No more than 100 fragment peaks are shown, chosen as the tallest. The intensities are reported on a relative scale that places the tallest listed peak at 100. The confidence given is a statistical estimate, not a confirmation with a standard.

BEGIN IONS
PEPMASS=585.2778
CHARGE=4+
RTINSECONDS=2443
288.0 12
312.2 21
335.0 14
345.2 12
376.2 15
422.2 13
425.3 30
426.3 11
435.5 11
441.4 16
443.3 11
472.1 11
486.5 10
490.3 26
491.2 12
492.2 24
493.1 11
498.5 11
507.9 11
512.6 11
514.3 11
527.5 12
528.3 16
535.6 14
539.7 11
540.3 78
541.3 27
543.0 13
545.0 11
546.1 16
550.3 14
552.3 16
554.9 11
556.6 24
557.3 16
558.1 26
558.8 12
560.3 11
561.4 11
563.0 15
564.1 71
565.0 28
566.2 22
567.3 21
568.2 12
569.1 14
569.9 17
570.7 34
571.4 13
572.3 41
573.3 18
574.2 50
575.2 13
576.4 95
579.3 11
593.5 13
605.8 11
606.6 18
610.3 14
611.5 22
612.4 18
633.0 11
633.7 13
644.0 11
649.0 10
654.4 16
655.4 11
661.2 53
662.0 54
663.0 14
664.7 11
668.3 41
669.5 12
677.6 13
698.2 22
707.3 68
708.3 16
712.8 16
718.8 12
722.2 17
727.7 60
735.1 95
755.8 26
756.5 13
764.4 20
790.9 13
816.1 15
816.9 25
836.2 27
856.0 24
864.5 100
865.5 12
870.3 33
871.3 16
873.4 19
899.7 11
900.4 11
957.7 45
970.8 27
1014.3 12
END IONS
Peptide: (+229.16)-DFTNYFGHLEGC(+57.02)GADLHR 99%
Precursor error: +0.9 ppm
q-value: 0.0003
Protein: Zinc finger ZZ-type and EF-hand domain-containing protein 1 (Zzef1, Q5SSH7)
Residues: 1623-1640
Protein's organism: Mus musculus
Observed mass: 2337.082 Da
Order taken from the database: H17-R18
Identified fragments: 864.5 is b13++ | 735.1 is y13++ | 540.3 is y4+ | 564.1 is y10++ | 707.3 is b4+ | 727.7 is b10++ | 661.2 is y12++ | 957.7 is b15++ | 668.3 is y6+ | 870.3 is b5+ | 425.3 is y3+ | 541.3 is y4+ isotope | 755.8 is b11++ | 492.2 is b2+ | 312.2 is y2+ | 873.4 is y15++ | 871.3 is b5+ isotope | 708.3 is b4+ isotope | 669.5 is y6+ isotope | 1014.3 is b16++ or y9+ | 345.2 is b1+ | 633.0 is y11++ | 426.3 is y3+ isotope | 507.9 is y9++

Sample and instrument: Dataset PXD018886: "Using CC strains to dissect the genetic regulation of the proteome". Sample organism: Mus musculus. Conditions of this sample: material: liver; strain: Collaborative Cross inbred strains (mixed); mixed: 10 Collaborative Cross mice of both sexes plus pooled reference channel. Enzyme used for proteolysis: trypsin. Instrument: Orbitrap Fusion Lumos; fragmentation: CID. Fragment tolerance: 0.5 m/z.